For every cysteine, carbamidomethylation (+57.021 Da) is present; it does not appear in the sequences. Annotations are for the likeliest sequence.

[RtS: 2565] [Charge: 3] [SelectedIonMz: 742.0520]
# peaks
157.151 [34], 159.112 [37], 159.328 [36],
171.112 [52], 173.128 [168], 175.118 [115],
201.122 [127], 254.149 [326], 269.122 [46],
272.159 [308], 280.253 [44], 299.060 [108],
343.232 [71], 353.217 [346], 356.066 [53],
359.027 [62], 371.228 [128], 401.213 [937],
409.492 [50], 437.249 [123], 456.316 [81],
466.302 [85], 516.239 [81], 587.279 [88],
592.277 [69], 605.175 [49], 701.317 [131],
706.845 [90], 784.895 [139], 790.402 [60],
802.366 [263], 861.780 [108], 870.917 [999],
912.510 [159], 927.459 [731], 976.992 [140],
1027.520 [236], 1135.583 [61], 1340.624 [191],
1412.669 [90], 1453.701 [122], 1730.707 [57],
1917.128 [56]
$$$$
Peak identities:
y1 +R	175.12
y3 +PE	401.21
y4 +D	516.24
y5 +A	587.28
y6 +N	701.32
y7 +T	802.37
y13	1412.67
y13 2+	706.85
y14 2+ +R	784.90
y16 2+ +GD	870.92
y17 2+ +L	927.46
y18 2+ +V	976.99
y19 2+ +T	1027.52
b2 +GI	171.11
b3 +T	272.16
b4 +V	371.23
b3-H2O	254.15
b4-H2O	353.22
b5-H2O	466.30
a4	343.23
int TV-CO	173.13
int TV	201.12
Best hit: GITVLGDRPPMVSVTNADPER
Estimated confidence: 0.99
Calculated mass: 2223.1318 Da

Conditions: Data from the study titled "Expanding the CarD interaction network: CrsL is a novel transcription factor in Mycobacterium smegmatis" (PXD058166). Taxonomy: Mycolicibacterium smegmatis. The sample: material: cells; genotype: ApeB-FLAG; treatment: anhydrotetracycline induction; dose: 10 ng/mL anhydrotetracycline; time: exponential phase (6 h); medium: Middlebrook 7H9 with 0.2% glycerol and 0.05% Tween 80; extract: anti-FLAG immunoprecipitation eluate. For digestion, trypsin was used. Instrument = Orbitrap Fusion Lumos; fragmentation = HCD.